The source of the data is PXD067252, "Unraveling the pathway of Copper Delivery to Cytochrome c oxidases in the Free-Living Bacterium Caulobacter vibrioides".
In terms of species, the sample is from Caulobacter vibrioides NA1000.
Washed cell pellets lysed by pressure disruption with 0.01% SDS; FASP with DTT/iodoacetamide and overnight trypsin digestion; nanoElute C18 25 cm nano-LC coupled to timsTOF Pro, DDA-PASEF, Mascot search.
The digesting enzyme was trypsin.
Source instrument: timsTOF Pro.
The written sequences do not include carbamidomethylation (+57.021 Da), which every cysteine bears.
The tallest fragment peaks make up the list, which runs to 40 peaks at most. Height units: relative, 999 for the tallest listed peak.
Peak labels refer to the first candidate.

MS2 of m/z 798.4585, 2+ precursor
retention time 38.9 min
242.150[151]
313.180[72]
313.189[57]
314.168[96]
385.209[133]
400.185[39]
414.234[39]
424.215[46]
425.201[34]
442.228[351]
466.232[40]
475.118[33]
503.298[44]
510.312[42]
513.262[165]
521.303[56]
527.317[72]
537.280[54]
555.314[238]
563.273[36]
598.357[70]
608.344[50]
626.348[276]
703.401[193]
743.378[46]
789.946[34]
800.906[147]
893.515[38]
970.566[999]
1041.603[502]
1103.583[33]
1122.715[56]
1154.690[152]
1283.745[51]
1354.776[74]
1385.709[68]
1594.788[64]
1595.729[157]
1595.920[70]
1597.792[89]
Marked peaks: {"503.30": "y5", "703.40": "y7 +TV", "970.57": "y10 +PGL", "1041.60": "y11 +A", "521.30": "y11^2", "1154.69": "y12 +I", "1283.75": "y13 +E", "1354.78": "y14 +A", "242.15": "b2 +LQ", "313.19": "b3 +A", "442.23": "b4 +E", "555.31": "b5 +I", "626.35": "b6 +A", "893.52": "b9 +PGL", "424.22": "b4-H2O", "425.20": "b4-NH3", "608.34": "b6-H2O", "414.23": "a4", "527.32": "a5", "598.36": "a6", "789.95": "parent-NH3^2", "1595.92": "parent", "314.17": "internal AEI", "385.21": "internal AEIA"}
Sequence: LQAEIAPGLTVTGGLR [0.90]
Mods: none; Elemental formula: C70H122N20O22; Calculated monoisotopic mass: 1594.9043 Da; Precursor error: -1.1 ppm; Intensity explained: 77%; Cleavages seen: 7 of 15; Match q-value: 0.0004; Taxon: Caulobacter vibrioides; Cleavage: one end was not made by the enzyme; Order not fixed by the main ion series: L1-Q2, P7-L9, T10-V11, T12-R16